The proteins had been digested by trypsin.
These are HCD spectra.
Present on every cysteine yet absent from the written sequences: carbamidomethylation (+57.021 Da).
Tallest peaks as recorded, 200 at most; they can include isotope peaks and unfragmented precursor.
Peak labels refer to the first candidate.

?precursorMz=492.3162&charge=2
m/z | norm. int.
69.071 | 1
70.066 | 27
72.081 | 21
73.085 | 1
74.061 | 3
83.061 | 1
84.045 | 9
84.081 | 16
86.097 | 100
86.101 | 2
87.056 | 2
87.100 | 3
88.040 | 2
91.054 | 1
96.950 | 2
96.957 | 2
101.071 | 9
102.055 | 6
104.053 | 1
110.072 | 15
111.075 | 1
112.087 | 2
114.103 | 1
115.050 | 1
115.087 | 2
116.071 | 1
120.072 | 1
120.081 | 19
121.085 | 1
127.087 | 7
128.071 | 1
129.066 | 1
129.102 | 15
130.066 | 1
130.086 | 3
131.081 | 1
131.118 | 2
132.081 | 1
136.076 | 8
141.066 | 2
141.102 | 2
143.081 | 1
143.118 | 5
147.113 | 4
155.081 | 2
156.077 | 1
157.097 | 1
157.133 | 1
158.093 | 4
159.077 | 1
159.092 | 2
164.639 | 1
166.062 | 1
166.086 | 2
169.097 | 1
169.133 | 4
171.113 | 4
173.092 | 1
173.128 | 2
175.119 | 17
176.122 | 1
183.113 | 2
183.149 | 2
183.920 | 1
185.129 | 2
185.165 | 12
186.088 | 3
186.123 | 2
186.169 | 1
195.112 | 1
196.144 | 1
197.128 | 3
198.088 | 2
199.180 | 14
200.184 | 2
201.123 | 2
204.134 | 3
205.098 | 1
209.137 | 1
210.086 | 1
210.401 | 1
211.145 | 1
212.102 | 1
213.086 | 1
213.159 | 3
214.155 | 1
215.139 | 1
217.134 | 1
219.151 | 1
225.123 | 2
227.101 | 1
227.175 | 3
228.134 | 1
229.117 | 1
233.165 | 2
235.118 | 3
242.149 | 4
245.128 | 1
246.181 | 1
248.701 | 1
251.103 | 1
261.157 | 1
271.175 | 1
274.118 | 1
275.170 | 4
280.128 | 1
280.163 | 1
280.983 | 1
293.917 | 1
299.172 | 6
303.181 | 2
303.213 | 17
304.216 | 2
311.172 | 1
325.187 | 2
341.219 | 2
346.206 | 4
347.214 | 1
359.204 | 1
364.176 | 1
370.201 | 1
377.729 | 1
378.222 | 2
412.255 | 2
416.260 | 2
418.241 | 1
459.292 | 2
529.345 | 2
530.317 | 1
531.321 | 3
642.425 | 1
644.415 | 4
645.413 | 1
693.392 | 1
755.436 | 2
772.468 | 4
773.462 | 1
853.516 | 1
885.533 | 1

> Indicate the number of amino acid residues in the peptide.
Its length is 10 residues.

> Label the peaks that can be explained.
ion	m/z
y1	147.11
y2	204.13
y3	275.17
y4	346.21
y5	459.29
b2	227.18
b3	341.22
b4	412.26
y1-H2O	129.10
y1-NH3	130.09
y2-H2O	186.12
y9-NH3	853.52
a2	199.18
internal INA	299.17
K-NH3 immonium	84.08
L/I immonium	86.10
N immonium	87.06
L/I immonium iso1	87.10
a2 iso1	200.18

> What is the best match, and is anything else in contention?
LINALIAAGK
Confidence: confident
Lower-ranked matches: none found

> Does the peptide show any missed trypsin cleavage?
No missed cleavages.